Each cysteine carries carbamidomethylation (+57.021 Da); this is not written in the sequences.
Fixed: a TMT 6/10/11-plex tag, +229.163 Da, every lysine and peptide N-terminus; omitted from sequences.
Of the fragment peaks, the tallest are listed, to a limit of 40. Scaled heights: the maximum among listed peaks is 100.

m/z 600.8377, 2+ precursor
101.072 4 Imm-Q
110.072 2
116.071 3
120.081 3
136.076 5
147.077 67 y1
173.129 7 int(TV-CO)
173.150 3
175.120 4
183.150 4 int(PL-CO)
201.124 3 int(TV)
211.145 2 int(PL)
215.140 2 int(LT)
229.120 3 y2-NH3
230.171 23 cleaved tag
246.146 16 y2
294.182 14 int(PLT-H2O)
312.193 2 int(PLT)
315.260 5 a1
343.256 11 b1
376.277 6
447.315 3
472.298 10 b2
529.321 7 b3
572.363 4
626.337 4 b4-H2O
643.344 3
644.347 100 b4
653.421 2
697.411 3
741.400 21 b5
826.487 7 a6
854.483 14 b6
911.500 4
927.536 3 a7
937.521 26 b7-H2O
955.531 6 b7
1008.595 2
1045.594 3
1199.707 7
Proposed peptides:
1. LEGDPLTVQ [99%]
PTMs: only the fixed ones
Elemental formula: C50[13C]4H90N11[15N]O18
Monoisotopic mass: 1199.6601 Da
Backbone bonds with an ion: 8 of 8
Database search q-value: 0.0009
Termini: one end was not made by the enzyme
Order not fixed by the main ion series: none

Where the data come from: The sample was sourced from Cupriavidus necator H16. Conditions of this sample: strain: H16; material: cells. Proteolysis was carried out with trypsin. Data were collected on Q Exactive. Fragment m/z values are singly charged equivalents where a charge could be assigned, and as recorded otherwise.